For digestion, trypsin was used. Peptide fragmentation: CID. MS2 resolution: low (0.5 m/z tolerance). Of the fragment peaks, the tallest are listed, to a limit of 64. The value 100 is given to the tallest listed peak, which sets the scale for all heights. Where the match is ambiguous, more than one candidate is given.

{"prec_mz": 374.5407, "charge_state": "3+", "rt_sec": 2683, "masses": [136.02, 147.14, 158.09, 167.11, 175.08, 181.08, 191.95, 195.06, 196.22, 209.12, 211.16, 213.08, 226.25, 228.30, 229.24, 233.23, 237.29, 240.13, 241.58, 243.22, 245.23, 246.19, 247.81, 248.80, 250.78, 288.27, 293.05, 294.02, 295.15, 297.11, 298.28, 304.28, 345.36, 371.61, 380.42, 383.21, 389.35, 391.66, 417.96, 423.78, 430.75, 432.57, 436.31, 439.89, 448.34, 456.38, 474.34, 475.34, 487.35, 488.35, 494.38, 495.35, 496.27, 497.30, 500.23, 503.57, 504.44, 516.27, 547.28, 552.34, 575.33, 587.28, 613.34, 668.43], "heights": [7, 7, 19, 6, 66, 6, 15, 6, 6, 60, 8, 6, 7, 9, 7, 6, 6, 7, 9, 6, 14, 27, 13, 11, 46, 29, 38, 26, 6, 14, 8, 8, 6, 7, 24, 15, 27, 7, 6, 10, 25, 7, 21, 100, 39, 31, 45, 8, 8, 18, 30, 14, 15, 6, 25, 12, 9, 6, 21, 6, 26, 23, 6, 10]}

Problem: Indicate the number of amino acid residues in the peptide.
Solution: 10 amino acid residues.

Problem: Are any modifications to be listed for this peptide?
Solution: No reportable modification.

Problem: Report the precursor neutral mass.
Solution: 1120.600 Da, obtained as 3 × (m/z − 1.00728).

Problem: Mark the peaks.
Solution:
ion	m/z
y1	175.08
y2	288.27
y5	575.33
b2	209.12
b5	547.28
b7^2+	389.35
y1-17	158.09
b3-18	304.28
a2	181.08
y4 or b9^2+	474.34

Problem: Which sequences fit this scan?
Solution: AHLPQTEGLR, 98%

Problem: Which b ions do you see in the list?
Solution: b2, b5 and b7.